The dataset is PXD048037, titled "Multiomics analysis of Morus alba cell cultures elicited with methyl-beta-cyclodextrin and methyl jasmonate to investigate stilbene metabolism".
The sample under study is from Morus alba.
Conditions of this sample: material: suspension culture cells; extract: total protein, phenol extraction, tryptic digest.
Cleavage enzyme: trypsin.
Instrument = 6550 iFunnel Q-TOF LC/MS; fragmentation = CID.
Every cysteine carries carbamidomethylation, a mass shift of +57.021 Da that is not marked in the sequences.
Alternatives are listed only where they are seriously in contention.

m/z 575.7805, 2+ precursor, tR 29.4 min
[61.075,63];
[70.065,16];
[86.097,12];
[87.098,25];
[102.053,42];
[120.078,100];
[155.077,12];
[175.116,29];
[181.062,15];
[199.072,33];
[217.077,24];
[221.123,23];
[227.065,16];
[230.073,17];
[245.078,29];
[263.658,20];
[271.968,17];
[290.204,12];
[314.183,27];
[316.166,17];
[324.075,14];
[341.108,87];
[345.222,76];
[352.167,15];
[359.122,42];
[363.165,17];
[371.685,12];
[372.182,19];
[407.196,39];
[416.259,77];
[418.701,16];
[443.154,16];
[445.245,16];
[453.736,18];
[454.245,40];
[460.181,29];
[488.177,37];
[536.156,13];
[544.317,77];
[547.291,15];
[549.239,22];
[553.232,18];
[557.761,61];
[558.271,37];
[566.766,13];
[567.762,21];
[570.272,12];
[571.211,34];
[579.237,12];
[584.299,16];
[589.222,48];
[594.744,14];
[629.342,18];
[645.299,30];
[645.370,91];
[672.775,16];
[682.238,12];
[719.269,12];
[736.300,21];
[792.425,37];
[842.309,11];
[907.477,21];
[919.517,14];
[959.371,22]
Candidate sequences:
#1 EDNFTQAGIR - 0.99
Modifications: none
Molecular formula: C48H75N15O18
Calculated mass: 1149.5415 Da
Share of listed intensity explained: 50%
Bond coverage: 7 of 9
From protein: Catalase (A0A6G8IRL7)
Fragment ions: 175.116 y1+ +R; 345.222 y3+ +GI; 416.259 y4+ +A; 544.317 y5+ +Q; 645.370 y6+ +T; 792.425 y7+ +F; 453.736 y8++ +N; 245.078 b2+ +ED; 359.122 b3+ +N; 314.183 y6-H2O++; 227.065 b2-H2O+; 341.108 b3-H2O+; 488.177 b4-H2O+; 589.222 b5-H2O+; 102.053 a1+; 217.077 a2+; 566.766 precursor-H2O++; 230.073 internal DN; 363.165 internal NFT; 86.097 L/I immonium; 120.078 F immonium